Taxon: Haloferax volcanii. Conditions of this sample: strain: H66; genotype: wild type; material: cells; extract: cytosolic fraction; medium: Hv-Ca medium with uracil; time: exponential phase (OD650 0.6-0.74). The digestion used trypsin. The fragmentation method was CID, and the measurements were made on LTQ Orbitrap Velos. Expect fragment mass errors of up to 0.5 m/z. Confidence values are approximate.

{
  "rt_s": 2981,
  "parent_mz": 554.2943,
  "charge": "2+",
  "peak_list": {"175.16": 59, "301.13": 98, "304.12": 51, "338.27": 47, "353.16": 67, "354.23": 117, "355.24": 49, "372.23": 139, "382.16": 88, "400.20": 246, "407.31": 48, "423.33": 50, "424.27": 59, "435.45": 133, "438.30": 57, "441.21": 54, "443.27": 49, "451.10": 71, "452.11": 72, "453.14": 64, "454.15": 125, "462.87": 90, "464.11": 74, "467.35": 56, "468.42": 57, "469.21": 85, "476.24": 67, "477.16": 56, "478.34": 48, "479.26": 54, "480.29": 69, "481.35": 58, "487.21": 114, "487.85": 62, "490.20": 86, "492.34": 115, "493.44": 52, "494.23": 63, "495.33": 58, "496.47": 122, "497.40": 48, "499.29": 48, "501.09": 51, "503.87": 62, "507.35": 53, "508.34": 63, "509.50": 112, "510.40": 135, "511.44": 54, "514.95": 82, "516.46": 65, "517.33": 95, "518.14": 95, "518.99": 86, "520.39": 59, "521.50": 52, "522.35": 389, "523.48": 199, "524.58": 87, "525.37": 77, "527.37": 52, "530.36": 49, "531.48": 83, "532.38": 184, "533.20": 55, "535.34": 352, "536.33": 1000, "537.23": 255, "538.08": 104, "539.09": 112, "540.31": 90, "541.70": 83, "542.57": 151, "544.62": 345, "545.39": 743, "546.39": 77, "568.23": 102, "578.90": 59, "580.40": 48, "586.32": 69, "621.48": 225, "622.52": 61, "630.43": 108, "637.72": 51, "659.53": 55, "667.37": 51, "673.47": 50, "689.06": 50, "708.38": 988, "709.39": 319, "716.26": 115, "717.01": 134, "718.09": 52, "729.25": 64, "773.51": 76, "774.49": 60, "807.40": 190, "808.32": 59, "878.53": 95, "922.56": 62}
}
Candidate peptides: {"AGGDVSVSFIR": "99%"}
PTMs: none | Formula: C48H78N14O16 | Monoisotopic mass: 1106.5720 Da | Precursor error: +1.8 ppm | Share of listed intensity explained: 34%
Interpreted peaks:
175.16 y1
301.13 b4
372.23 a5
382.16 b5-18
400.20 b5
469.21 b6-18
487.21 b6
522.35 y4
545.39 prec-18^2
568.23 b7-18
586.32 b7
621.48 y5
622.52 y5 13C
673.47 b8
708.38 y6
709.39 y6 13C
807.40 y7
808.32 y7 13C
922.56 y8